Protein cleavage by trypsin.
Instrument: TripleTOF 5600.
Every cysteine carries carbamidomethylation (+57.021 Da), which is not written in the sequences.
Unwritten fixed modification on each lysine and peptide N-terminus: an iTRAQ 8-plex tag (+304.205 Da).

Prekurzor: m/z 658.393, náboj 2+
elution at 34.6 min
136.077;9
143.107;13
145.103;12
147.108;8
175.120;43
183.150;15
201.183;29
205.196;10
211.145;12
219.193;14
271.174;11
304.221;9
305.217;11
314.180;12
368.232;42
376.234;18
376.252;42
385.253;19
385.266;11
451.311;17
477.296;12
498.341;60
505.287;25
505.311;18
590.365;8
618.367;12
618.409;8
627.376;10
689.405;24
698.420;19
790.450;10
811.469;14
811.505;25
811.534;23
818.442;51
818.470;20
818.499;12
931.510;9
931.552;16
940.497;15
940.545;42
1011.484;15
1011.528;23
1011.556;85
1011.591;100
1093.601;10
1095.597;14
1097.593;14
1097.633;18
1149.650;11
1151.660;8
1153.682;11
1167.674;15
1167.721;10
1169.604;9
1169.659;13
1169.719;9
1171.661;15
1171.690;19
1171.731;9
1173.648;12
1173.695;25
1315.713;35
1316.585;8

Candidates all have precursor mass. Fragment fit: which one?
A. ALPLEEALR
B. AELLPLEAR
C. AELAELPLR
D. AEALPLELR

Answer C: AELAELPLR. Matched b and y ions: 3 for A, 7 for B, 13 for C and 7 for D.

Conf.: very high, 99%
Ions assigned: y1 (175.120) | y2-NH3 (271.174) | y3-NH3 (368.232) | b1 (376.252) | y3 (385.253) | a2 (477.296) | y4 (498.341) | b2 (505.287) | b3 (618.367) | y5 (627.376) | b4 (689.405) | y6 (698.420) | y7 (811.505) | b5 (818.470) | b6 (931.552) | y8 (940.545)